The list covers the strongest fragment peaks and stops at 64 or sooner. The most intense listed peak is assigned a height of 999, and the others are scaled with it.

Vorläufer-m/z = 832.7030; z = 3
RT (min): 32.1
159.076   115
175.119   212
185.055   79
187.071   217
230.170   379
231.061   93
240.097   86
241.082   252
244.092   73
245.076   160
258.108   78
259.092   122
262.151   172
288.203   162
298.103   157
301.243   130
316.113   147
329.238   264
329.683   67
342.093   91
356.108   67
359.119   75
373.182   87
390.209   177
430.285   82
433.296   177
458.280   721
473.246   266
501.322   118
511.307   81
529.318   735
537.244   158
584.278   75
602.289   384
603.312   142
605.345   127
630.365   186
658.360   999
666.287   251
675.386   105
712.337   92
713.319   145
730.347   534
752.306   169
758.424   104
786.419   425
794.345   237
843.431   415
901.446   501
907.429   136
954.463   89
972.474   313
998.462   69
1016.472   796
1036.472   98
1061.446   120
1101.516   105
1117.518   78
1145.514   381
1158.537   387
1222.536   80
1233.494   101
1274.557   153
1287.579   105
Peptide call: (+229.16)-VEAEQDDEEGEELQEM(+15.99)QSR
Estimated confidence: 0.99
Other contenders: none close
Precursor mass error: +2.5 ppm
Measured neutral mass: 2495.087 Da
Peak labels:
159.076   115 int EG-CO
175.119   212 y1
185.055   79 none
187.071   217 int EG
230.170   379 intact tag
231.061   93 int DD
240.097   86 int EQ-H2O
241.082   252 int EE-H2O
244.092   73 int QD
245.076   160 int DE
258.108   78 int EQ
259.092   122 int EE
262.151   172 y2
288.203   162 none
298.103   157 int EEG-H2O
301.243   130 a1
316.113   147 int EEG
329.238   264 b1
329.683   67 none
342.093   91 none
356.108   67 none
359.119   75 int QDD
373.182   87 y3-NH3
390.209   177 y3
430.285   82 a2
433.296   177 none
458.280   721 b2
473.246   266 y4-CH4SO
501.322   118 a3
511.307   81 b3-H2O
529.318   735 b3
537.244   158 y4
584.278   75 none
602.289   384 y5-CH4SO
603.312   142 none
605.345   127 none
630.365   186 a4
658.360   999 b4
666.287   251 y5
675.386   105 none
712.337   92 none
713.319   145 none
730.347   534 y6-CH4SO
752.306   169 none
758.424   104 a5
786.419   425 b5
794.345   237 y6
843.431   415 y7-CH4SO
901.446   501 b6
907.429   136 y7
954.463   89 none
972.474   313 y8-CH4SO
998.462   69 b7-H2O
1016.472   796 b7
1036.472   98 y8
1061.446   120 none
1101.516   105 y9-CH4SO
1117.518   78 a8
1145.514   381 b8
1158.537   387 y10-CH4SO
1222.536   80 y10
1233.494   101 none
1274.557   153 b9
1287.579   105 y11-CH4SO

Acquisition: Species sampled: Drosophila melanogaster. Thoraces (50 per sample) homogenised in 8 M urea, LysC/trypsin digestion, TMT 10-plex labelling, pooled, basic pH reverse-phase fractionation, acidic pH C18 nanoLC-MS/MS on Orbitrap Fusion, data-dependent HCD. Experimental condition: run type: fraction series; strain: w1118; material: thorax (skeletal muscle), male; mixed conditions: age 1 week and 8 weeks; fraction: 8. Digested with trypsin. Instrument: Orbitrap Fusion; fragmentation: HCD.